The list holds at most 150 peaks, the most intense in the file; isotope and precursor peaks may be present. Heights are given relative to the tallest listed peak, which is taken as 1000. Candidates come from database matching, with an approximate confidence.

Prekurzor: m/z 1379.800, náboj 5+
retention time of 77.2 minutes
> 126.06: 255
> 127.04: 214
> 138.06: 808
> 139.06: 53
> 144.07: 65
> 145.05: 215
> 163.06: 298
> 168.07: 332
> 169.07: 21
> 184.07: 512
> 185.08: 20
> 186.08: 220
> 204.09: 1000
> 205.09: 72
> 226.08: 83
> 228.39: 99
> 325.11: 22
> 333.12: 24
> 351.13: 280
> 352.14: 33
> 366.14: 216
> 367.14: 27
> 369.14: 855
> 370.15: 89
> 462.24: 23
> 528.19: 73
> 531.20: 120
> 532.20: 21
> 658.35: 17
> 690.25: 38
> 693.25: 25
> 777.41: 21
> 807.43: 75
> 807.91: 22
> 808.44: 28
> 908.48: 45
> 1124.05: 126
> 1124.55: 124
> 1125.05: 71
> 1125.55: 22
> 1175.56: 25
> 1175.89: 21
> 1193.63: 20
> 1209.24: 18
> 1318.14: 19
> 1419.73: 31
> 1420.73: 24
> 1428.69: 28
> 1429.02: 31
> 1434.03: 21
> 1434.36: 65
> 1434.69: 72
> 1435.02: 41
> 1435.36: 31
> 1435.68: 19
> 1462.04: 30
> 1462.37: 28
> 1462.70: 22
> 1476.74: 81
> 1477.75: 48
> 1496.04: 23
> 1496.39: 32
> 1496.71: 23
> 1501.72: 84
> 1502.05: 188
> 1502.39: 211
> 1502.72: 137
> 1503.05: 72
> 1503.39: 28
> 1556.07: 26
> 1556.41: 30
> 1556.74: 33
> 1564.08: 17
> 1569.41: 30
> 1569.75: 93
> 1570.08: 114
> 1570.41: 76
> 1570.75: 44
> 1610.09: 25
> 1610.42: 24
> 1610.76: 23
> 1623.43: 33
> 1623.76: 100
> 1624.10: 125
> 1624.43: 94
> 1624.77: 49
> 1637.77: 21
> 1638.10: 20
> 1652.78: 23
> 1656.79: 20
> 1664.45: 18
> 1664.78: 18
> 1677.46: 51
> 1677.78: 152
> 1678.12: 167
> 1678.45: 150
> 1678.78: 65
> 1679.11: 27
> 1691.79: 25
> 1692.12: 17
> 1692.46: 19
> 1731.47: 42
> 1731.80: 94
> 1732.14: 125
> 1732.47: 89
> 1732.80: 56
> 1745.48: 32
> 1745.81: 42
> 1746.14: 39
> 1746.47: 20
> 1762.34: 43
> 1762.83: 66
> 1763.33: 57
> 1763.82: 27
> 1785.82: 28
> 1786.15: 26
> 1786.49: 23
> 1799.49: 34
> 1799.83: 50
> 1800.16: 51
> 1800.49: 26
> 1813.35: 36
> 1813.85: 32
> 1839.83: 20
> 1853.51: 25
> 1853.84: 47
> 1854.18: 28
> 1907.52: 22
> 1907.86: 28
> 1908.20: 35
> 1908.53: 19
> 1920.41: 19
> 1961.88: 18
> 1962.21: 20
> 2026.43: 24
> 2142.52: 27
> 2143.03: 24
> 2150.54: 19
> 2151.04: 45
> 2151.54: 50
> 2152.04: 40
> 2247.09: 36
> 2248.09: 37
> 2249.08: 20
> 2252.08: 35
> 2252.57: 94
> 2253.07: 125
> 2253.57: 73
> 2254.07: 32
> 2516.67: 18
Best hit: SLNFTLTPDNFVNGSKDPMELYHGPEWVTPLATSYR, glycosylated (about 2798 Da of glycan, composition uncertain)
Estimated probability: 90%
Alternatives: none in contention
Neutral mass: 6893.964 Da
Fragment matches: 204.09 = HexNAc oxonium, 138.06 = HexNAc fragment oxonium, 168.07 = HexNAc-2H2O oxonium, 186.08 = HexNAc-H2O oxonium, 366.14 = HexHexNAc oxonium, 1502.39 = Y2 3+ iso2, 1502.05 = Y2 3+ iso1, 1502.72 = Y2 3+ iso3, 1124.05 = y19 2+, 2253.07 = Y2 2+ iso2, 1124.55 = y19 2+ iso1, 2252.57 = Y2 2+ iso1, 1501.72 = Y2 3+, 1476.74 = y13, 807.43 = y7, 2253.57 = Y2 2+ iso3, 528.19 = Hex2HexNAc oxonium, 1434.69 = Y1 3+ iso2, 205.09 = HexNAc oxonium iso1, 1125.05 = y19 2+ iso2, 1434.36 = Y1 3+ iso1, 144.07 = HexNAc fragment oxonium, 139.06 = HexNAc fragment oxonium iso1, 2151.54 = Y1 2+ iso2, 1477.75 = y13 iso1, 908.48 = y8, 2151.04 = Y1 2+ iso1, 1435.02 = Y1 3+ iso3, 2152.04 = Y1 2+ iso3, 2248.09 = y19 iso1, 2247.09 = y19, 2252.08 = Y2 2+, 1419.73 = y12, 808.44 = y7 iso1, 367.14 = HexHexNAc oxonium iso1, 1420.73 = y12 iso1, 462.24 = b4, 1125.55 = y19 2+ iso3, 169.07 = HexNAc-2H2O oxonium iso1, 1434.03 = Y1 3+, 777.41 = b7, 1193.63 = y10, 2249.08 = y19 iso2, 2150.54 = Y1 2+, 658.35 = b6-H2O

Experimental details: Species listed for the study: Spodoptera frugiperda and Trichoplusia ni. The sample: strain: Sf9; material: whole cell lysate; medium: IPL-41 medium without additives; time: 4 days; extract: tryptic glycopeptides, IP-HILIC enriched; fraction: IP-HILIC fraction 35. Proteolysis was carried out with trypsin. Data acquired on Orbitrap Exploris 480.